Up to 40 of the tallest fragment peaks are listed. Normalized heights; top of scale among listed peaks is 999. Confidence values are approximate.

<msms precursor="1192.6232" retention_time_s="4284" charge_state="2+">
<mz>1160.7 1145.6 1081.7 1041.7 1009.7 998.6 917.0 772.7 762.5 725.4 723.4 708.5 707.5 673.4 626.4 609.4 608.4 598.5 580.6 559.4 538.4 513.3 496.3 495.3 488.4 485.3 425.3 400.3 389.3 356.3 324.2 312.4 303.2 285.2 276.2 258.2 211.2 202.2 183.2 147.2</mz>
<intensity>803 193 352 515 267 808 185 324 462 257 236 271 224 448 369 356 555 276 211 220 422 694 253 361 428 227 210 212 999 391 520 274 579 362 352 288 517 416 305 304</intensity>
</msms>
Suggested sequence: SNTPIIVDGKDVM(+15.99)PEVNAVLEK - 0.99
Modified residues: oxidation on M13
Theoretical neutral mass: 2383.2305 Da
Intensity explained: 63%
Cleavages seen: 14 of 21
Annotation: 147.2 is y1, 202.2 is b2, 258.2 is y2-H2O, 276.2 is y2, 285.2 is b3-H2O, 303.2 is b3, 389.3 is y3, 400.3 is b4, 485.3 is a5, 488.4 is y4, 495.3 is b5-H2O, 513.3 is b5, 559.4 is y5, 598.5 is a6, 608.4 is b6-H2O, 626.4 is b6, 673.4 is y6, 707.5 is b7-H2O, 708.5 is b7-NH3, 725.4 is b7, 772.7 is y7 or y14^2, 998.6 is y9, 1041.7 is y19^2, 1145.6 is y10

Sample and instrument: Sample source (organism): Salmonella phage SPN3US. Sample conditions: material: cells; medium: M9CA medium with glucose. Enzyme: trypsin. Instrument = Orbitrap Fusion Lumos. The fragment scans are low resolution (about ±0.5 m/z).